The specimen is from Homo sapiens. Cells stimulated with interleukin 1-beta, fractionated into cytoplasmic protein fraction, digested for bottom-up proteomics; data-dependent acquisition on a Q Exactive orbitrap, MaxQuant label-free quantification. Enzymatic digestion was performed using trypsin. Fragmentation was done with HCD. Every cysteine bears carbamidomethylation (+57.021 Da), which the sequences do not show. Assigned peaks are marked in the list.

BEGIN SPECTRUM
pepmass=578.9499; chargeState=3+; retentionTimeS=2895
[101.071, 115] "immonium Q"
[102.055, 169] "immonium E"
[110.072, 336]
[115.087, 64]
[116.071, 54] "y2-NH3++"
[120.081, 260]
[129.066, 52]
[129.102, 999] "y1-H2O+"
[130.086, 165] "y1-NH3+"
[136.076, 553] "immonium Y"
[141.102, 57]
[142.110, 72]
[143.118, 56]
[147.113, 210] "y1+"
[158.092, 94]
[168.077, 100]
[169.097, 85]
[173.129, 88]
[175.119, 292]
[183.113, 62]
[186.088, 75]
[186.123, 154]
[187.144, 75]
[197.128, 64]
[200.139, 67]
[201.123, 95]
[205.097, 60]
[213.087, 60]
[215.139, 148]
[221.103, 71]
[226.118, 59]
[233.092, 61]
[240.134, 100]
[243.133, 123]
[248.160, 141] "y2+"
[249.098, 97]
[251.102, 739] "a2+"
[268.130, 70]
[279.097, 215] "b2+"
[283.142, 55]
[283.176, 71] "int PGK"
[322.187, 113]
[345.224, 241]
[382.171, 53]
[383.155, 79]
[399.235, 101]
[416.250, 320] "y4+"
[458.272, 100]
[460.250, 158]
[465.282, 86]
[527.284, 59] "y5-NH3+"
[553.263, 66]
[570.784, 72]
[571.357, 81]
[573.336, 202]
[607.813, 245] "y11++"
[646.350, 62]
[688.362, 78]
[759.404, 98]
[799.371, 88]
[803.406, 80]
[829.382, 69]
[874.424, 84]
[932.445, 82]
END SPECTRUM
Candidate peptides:
  N(+0.98)YLEPGKECVQPATK [99%]
Theoretical neutral mass: 1733.8294 Da | Error: -0.9 ppm | Intensity explained: 45% | Bonds covered: 5 of 14 | Species: Homo sapiens | Measured neutral mass: 1733.828 Da | Stretches of unproven order: N1-Y2, L3-E4, P5-Q11, P12-A13